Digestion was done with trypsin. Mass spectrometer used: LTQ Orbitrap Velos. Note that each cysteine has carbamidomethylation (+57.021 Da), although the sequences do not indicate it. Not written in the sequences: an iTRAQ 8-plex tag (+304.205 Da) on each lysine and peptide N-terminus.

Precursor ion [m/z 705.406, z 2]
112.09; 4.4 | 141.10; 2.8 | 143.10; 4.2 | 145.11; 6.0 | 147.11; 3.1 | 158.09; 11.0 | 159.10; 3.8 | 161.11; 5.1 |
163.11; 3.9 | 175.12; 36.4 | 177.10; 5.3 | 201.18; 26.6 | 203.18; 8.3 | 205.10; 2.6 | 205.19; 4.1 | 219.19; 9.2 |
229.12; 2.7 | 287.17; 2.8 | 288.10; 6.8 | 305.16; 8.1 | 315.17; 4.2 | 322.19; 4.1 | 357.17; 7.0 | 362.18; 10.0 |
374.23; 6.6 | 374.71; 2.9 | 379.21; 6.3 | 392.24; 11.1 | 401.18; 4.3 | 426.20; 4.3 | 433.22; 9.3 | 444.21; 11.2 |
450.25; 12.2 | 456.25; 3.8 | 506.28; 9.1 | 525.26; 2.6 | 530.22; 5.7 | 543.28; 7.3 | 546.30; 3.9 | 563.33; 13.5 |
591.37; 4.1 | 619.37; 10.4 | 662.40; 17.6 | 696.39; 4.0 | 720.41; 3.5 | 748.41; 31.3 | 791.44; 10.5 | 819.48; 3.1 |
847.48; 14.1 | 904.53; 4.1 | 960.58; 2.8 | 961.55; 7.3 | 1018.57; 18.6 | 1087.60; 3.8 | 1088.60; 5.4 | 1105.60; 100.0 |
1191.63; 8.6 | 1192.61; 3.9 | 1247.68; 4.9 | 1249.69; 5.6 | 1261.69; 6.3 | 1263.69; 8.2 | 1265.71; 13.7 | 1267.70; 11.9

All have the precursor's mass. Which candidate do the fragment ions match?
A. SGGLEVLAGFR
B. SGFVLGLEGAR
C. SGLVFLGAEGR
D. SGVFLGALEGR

Answer: A

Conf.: almost certain, 99%
Explained peaks: y1 175.12 | y2 322.19 | y3 379.21 | y4 450.25 | y5 563.33 | y6 662.40 | y7 791.44 | y8 904.53 | y9 961.55 | y10 1018.57 | b1 392.24 | b3 506.28 | b4 619.37 | b5 748.41 | b6 847.48 | b7 960.58 | y1-NH3 158.09 | y2-NH3 305.16 | y3-NH3 362.18 | y4-NH3 433.22 | y5-NH3 546.30 | a4 591.37 | p-H2O^2+ 696.39 | int. GF-CO 177.10 | int. GF 205.10 | int. EV 229.12 | int. GGLE 357.17 | imm. R-NH3 112.09